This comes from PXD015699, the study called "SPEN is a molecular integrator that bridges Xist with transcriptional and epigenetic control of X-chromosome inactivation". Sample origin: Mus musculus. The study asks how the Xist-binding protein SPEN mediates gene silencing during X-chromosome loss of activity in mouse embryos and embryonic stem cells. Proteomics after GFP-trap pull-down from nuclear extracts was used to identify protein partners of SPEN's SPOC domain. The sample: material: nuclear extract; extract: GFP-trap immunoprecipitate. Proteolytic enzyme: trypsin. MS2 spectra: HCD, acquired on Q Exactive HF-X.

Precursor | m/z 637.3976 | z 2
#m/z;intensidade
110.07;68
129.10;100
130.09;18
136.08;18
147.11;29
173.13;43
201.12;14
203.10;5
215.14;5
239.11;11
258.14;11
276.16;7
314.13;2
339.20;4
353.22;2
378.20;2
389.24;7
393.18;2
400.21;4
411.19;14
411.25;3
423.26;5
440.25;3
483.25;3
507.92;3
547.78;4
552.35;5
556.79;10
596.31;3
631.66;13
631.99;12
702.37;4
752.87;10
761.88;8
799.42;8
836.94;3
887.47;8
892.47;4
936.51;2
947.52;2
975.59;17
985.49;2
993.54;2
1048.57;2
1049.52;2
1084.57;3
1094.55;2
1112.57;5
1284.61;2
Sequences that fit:
#1 GLKPIQTIYLK, probability 90%
Formula: C61H104N14O15 | Monoisotopic mass: 1272.7806 Da | Matched intensity: 37% | Backbone bonds with an ion: 4 of 10 | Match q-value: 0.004 | Protein match: Dual specificity protein kinase TTK (Ttk, P35761) | Taxon: Mus musculus | Order not shown by the fragments: G1-L2, P4-I8, Y9-L10
Marked peaks:
| m/z | ion |
|---|---|
| 147.11 | y1 |
| 423.26 | y3 |
| 975.59 | y8 |
| 552.35 | y9++ |
| 129.10 | y1-H2O |
| 130.09 | y1-NH3 |
| 136.08 | imm Y |
Probably mixed in: HTQIRPTMFPPTDLEK, charge 3, m/z 637.66; its peaks: b2 239.11, y2 276.16, y3 389.24, y6 702.37, y7 799.42, b9 1112.57